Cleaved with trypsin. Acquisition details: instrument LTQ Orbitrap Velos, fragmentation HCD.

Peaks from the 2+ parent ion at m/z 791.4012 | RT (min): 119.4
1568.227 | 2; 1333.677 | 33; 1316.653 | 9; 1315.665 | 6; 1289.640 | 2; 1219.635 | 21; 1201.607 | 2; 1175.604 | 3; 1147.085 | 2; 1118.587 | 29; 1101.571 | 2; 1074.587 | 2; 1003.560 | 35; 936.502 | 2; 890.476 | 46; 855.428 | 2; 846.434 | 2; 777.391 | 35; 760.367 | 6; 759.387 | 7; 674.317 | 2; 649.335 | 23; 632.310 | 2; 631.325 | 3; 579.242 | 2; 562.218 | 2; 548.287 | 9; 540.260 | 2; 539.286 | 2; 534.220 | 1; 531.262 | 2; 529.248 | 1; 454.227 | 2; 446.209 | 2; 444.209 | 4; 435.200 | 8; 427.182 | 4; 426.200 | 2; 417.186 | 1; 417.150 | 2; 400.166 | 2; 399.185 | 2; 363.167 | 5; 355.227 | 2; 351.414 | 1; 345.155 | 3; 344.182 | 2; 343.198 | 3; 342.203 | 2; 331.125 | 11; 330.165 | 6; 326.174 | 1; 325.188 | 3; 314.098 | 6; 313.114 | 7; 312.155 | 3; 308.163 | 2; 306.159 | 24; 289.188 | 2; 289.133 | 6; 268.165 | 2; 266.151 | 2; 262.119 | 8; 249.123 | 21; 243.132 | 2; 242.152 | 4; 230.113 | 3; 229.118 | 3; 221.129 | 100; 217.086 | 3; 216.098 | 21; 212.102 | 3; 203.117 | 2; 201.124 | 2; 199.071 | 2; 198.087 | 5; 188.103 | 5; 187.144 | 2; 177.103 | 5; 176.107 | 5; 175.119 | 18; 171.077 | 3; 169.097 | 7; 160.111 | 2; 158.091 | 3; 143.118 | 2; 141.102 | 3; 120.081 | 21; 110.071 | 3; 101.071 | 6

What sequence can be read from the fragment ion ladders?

Precursor neutral mass is 1580.788 Da (m/z 791.4012, charge state 2+).

Series: y; read from: C-terminus; start: water plus a proton (19.018):
y1 175.119: +156.101 = R
y2 306.159: +131.040 = M
y3 435.200: +129.041 = E
y4 548.287: +113.087 = L/I
y5 649.335: +101.048 = T
y6 777.391: +128.056 = Q
y7 890.476: +113.085 = L/I
y8 1003.560: +113.084 = L/I
y9 1118.587: +115.027 = D
y10 1219.635: +101.048 = T
y11 1333.677: +114.042 = N
MH+ - last y ion: 248.12 = a mass that would fit F + T

Take a proton (1.007) as the start and read the b series from the N-terminus:
b2 249.123: +248.116 = a mass that would fit F + T
b3 363.167: +114.044 = N
b5 579.242: +216.075 = a mass that would fit C + L/I, or D + T, or E + S

Together the steps give <gap 248.116>NTDLLQTLEMR, with each open stretch written as its mass. Each L may be isoleucine.

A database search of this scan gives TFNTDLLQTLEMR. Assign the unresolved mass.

248.116 Da is TF, whose residues add up to 248.116.
Whole peptide: calculated 1580.787 Da, measured 1580.788.

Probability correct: 0.99
Fragment assignments: [(175.119, "y1"), (306.159, "y2"), (435.200, "y3"), (548.287, "y4"), (649.335, "y5"), (777.391, "y6"), (890.476, "y7"), (1003.560, "y8"), (1118.587, "y9"), (1219.635, "y10"), (1333.677, "y11"), (249.123, "b2"), (363.167, "b3"), (579.242, "b5"), (158.091, "y1-NH3"), (289.133, "y2-NH3"), (531.262, "y4-NH3"), (631.325, "y5-H2O"), (632.310, "y5-NH3"), (759.387, "y6-H2O"), (760.367, "y6-NH3"), (1315.665, "y11-H2O"), (1316.653, "y11-NH3"), (345.155, "b3-H2O"), (562.218, "b5-NH3"), (674.317, "b6-H2O"), (221.129, "a2"), (188.103, "internal-NT-CO"), (198.087, "internal-NT-H2O"), (201.124, "internal-DL-CO"), (212.102, "internal-QT-H2O"), (216.098, "internal-NT"), (229.118, "internal-DL"), (230.113, "internal-QT"), (243.132, "internal-LE"), (262.119, "internal-FN"), (312.155, "internal-TDL-H2O"), (313.114, "internal-NTD-H2O"), (325.188, "internal-LQT-H2O"), (330.165, "internal-TDL"), (331.125, "internal-NTD"), (342.203, "internal-DLL"), (343.198, "internal-LQT"), (344.182, "internal-TLE"), (444.209, "internal-NTDL"), (101.071, "Q immonium"), (120.081, "F immonium")]